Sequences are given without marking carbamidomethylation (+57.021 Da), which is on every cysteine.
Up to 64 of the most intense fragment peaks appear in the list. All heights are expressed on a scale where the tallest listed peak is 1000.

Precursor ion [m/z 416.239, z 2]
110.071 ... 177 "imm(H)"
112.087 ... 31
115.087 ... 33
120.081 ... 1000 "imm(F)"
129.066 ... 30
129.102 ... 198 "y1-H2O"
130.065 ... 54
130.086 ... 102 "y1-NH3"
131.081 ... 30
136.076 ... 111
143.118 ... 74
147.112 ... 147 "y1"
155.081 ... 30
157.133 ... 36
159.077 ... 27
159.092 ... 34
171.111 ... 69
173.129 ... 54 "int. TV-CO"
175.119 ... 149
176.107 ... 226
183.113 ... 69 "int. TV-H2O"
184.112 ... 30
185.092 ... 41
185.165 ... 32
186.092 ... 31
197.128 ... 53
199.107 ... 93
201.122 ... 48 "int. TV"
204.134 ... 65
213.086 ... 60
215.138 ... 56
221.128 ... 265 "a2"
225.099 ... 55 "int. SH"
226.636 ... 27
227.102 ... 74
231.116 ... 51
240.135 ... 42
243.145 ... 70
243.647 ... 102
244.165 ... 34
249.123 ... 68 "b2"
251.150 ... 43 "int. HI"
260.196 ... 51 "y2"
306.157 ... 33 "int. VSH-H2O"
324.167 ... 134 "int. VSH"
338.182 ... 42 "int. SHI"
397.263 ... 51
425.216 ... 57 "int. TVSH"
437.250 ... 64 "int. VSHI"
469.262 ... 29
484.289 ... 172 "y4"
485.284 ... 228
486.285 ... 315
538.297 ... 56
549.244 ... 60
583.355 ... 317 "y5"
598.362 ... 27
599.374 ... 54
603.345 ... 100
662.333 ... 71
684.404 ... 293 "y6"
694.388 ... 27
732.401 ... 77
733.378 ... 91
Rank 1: FTVSHIK
Estimated confidence: toss-up, 50%
Other candidates: FTVSHLK [toss-up, 50%]
I/L variants: identical fragment masses.
Precursor neutral mass: 830.463 Da

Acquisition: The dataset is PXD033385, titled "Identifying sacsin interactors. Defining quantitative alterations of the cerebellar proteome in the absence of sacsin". Species listed for the study: Homo sapiens and Mus musculus. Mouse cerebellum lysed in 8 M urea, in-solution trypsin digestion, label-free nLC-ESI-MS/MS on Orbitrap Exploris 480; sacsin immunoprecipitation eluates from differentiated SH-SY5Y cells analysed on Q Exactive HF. Proteolysis: trypsin. Fragmentation mode: HCD.